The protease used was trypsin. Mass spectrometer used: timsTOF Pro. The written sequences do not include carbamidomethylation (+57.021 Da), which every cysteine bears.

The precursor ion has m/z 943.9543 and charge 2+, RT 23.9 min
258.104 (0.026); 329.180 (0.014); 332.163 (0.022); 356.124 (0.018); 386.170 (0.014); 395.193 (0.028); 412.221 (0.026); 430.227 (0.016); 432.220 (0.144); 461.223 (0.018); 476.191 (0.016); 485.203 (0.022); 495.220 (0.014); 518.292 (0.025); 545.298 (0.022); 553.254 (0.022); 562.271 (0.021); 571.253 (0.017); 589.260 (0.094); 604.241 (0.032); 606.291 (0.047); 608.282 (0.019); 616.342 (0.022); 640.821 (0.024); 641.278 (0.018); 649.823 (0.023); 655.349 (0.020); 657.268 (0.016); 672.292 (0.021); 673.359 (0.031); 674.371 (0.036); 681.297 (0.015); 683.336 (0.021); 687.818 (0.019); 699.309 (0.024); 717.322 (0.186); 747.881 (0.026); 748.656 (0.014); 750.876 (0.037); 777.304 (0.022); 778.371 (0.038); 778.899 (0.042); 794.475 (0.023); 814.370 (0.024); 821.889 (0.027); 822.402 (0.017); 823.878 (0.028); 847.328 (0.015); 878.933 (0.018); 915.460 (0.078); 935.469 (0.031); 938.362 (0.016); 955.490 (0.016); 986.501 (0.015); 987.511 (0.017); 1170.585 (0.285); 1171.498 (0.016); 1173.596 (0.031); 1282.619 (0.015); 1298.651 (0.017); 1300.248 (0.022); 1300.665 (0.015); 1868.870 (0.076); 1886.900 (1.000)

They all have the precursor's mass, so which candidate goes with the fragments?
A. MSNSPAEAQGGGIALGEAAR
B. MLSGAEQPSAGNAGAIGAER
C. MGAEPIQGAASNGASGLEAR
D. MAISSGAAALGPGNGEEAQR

Answer B: MLSGAEQPSAGNAGAIGAER.

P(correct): 0.99
Peaks accounted for:
  329.180 int. LSGA
  332.163 b3
  432.220 y4
  545.298 y5
  571.253 b6-18
  589.260 b6
  616.342 y6
  640.821 y14-18^2
  649.823 y14^2
  655.349 y7-18
  673.359 y7
  699.309 b7-18
  717.322 b7
  778.371 y17^2
  814.370 b8
  821.889 y18^2
  915.460 y10
  986.501 y11
  987.511 y11 iso1
  1170.585 y13
  1298.651 y14
  1886.900 parent